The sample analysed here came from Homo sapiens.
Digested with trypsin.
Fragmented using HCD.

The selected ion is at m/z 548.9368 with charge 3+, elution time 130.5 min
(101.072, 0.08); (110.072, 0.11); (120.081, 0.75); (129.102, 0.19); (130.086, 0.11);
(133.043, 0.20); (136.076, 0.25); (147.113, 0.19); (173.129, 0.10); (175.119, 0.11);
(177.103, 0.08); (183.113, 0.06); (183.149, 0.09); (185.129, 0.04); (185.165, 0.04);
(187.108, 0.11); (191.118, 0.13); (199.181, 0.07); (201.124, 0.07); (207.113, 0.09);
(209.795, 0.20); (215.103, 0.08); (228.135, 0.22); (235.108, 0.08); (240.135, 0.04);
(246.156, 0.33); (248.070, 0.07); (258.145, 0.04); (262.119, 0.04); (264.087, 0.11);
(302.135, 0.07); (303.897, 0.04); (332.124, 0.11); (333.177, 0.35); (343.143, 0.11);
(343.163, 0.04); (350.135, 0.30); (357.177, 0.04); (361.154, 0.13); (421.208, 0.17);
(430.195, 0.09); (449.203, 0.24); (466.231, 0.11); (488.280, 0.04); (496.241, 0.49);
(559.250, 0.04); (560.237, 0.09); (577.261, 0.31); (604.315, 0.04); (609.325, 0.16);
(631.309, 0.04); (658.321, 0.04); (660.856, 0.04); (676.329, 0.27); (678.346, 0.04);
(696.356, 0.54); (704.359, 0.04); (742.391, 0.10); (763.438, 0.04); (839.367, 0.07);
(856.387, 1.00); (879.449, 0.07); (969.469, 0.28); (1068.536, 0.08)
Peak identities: 101.072 -> imm Q; 120.081 -> imm F; 129.102 -> y1-H2O; 130.086 -> y1-NH3; 133.043 -> imm C(cam); 136.076 -> imm Y; 147.113 -> y1; 173.129 -> int. SL-CO; 183.113 -> int. SL-H2O; 187.108 -> int. DV-CO; 201.124 -> int. SL; 207.113 -> a2; 215.103 -> int. DV; 228.135 -> int. VQ; 235.108 -> b2; 248.070 -> int. C[Carbamidomethyl]S; 258.145 -> y2-H2O; 302.135 -> int. SDV; 332.124 -> b3-H2O; 333.177 -> y3; 343.143 -> int. LC[Carbamidomethyl]S-H2O; 343.163 -> int. DVQ; 350.135 -> b3; 361.154 -> int. LC[Carbamidomethyl]S; 421.208 -> a4; 430.195 -> int. SDVQ; 449.203 -> b4; 496.241 -> y4; 559.250 -> b5-H2O; 560.237 -> b5-NH3; 577.261 -> b5; 609.325 -> y5; 658.321 -> b6-H2O; 676.329 -> b6; 678.346 -> y6-H2O; 696.356 -> y6; 839.367 -> y7-NH3; 856.387 -> y7; 969.469 -> y8; 1068.536 -> y9
Proposed peptide: FSDVQVLC[Carbamidomethyl]SLYGEK, probability 0.99
Molecular formula: C73H113N17O24S; Calculated mass: 1643.7865 Da; Precursor mass error: +1.3 ppm; Explained intensity: 80%; From protein: Envoplakin (EVPL, Q92817); Protein positions: 617-630; Species: Homo sapiens; Precursor neutral mass: 1643.789 Da